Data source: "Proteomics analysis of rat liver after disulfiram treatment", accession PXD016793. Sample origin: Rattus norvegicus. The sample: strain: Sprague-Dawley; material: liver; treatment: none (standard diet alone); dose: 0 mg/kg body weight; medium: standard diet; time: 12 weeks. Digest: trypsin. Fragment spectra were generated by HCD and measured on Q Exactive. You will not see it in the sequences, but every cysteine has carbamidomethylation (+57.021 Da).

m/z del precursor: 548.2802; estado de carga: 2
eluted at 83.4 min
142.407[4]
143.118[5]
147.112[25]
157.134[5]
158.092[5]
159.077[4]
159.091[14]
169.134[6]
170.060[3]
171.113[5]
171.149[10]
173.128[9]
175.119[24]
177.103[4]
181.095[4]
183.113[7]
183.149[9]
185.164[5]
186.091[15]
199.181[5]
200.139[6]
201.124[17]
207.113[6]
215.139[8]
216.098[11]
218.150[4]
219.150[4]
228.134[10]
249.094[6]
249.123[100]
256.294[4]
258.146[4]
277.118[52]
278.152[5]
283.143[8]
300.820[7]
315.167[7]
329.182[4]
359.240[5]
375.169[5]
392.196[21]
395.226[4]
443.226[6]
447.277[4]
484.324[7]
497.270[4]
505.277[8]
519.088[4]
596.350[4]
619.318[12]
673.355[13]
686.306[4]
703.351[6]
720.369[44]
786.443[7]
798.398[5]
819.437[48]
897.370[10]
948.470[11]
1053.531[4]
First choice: FEVTNLNMK
Certainty: very strong, 99%
Modifications: none
Molecular formula: C48H78N12O15S
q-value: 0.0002
Taxon: Rattus norvegicus
Residues the ladder does not order: none
Interpreted peaks: a2 (249.123) | b2 (277.118) | y7 (819.437) | y6 (720.369) | y1 (147.112) | y3 (392.196) | int. VT (201.124) | y5 (619.318) | y8 (948.470) | int. TN (216.098) | int. NL (228.134) | int. VT-28 (173.128) | y4 (505.277) | int. VT-18 (183.113) | int. VTN (315.167) | int. NL-28 (200.139) | int. TNLN (443.226) | y6-17 (703.351) | y2 (278.152) | y3-17 (375.169) | int. TNL (329.182)